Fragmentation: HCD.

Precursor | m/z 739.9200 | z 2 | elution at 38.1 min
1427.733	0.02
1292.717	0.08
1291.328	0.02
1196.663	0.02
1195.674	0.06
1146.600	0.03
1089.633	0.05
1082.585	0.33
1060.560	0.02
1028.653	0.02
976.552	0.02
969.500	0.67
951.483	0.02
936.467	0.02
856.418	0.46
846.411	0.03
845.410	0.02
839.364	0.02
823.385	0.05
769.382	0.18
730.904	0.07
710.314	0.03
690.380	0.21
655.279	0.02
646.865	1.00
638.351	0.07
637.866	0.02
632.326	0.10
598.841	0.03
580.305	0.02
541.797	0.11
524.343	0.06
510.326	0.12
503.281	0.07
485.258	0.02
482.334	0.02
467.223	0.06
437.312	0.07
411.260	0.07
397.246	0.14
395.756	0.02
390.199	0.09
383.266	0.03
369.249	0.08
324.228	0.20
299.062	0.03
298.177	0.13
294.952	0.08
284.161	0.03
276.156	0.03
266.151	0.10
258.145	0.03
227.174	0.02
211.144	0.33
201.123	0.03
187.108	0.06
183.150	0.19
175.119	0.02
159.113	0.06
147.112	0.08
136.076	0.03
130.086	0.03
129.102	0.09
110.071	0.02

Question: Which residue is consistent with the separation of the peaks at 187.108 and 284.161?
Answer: It works out to 97.053, which fits proline (P) (residue mass 97.053).

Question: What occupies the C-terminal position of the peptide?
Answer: Lysine (K).

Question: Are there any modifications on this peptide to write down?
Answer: Yes. Reportable: deamidation on Q12.

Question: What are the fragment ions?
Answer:
mz,ion
147.112,y1+
276.156,y2+
390.199,y3+
503.281,y4+
632.326,y5+
769.382,y6+
856.418,y7+
969.500,y8+
485.258,y8++
1082.585,y9+
541.797,y9++
1195.674,y10+
1292.717,y11+
646.865,y11++
690.380,y12++
187.108,b2+
284.161,b3+
397.246,b4+
510.326,b5+
976.552,b9+
1089.633,b10+
129.102,y1-H2O+
130.086,y1-NH3+
258.145,y2-H2O+
951.483,y8-H2O+
637.866,y11-H2O++
638.351,y11-NH3++
266.151,b3-H2O+
159.113,a2+
369.249,a4+
482.334,a5+
730.904,prec-H2O++
183.150,internal-PL-CO
201.123,internal-IS
211.144,internal-PL
227.174,internal-LI
298.177,internal-SPL
324.228,internal-PLI
411.260,internal-SPLI
437.312,internal-PLII
467.223,internal-ISHE
524.343,internal-PLIIS
110.071,imm(H)

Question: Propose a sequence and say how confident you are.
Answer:
#1 VSPLIISHEINQ[Deamidated]K [99%]

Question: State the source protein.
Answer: G protein-activated inward rectifier potassium channel 4 (KCNJ5, P48544), residues 271 to 283.

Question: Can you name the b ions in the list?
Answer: b2, b3, b4, b5, b9 and b10.

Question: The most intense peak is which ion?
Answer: mz=646.865; ion=y11++; description=the last 11 residues (PLIISHEINQK), charge 2+